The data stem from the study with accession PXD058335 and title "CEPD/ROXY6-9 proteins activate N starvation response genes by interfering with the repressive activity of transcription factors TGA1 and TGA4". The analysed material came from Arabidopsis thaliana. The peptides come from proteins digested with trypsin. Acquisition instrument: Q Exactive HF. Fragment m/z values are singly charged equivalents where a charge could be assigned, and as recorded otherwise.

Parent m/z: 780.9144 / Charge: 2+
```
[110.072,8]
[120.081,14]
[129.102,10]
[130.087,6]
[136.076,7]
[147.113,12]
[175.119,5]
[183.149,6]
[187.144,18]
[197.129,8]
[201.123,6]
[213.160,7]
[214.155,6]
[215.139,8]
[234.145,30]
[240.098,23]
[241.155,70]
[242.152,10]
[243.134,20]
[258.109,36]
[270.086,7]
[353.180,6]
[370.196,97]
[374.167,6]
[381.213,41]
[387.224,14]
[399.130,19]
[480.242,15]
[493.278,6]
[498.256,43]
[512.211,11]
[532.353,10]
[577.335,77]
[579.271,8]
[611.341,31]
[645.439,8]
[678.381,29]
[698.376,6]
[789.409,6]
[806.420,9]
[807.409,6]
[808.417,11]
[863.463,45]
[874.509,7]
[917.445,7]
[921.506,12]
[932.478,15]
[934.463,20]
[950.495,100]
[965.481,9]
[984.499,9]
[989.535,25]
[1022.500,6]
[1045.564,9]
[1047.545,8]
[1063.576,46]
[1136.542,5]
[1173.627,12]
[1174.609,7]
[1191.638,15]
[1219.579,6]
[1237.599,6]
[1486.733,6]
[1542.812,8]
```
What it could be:
1) [Formyl]-VLEQLSGQTPVFSK: 0.90
Monoisotopic mass: 1559.8195 Da; Mass error: -3.4 ppm; Bond coverage: 10 of 13; Residues whose order the peaks leave open: V1-L2, G7-Q8, P10-V11
Annotated peaks: 120.081 immonium F, 129.102 y(1)-H2O, 130.087 y(1)-NH3, 147.113 y(1), 197.129 int. PV, 201.123 int. LS, 213.160 a(2), 214.155 int. QL-CO, 215.139 int. LE-CO, 234.145 y(2), 240.098 int. EQ-H2O, 241.155 b(2), 242.152 int. QL, 243.134 int. LE, 258.109 int. EQ, 370.196 b(3), 374.167 int. SGQT, 381.213 y(3), 480.242 b(4)-H2O, 498.256 b(4), 577.335 y(5), 611.341 b(5), 678.381 y(6), 698.376 b(6), 789.409 y(7)-NH3, 863.463 y(8), 932.478 y(9)-H2O, 950.495 y(9), 984.499 b(9), 1045.564 y(10)-H2O, 1063.576 y(10), 1173.627 y(11)-H2O, 1174.609 y(11)-NH3, 1191.638 y(11)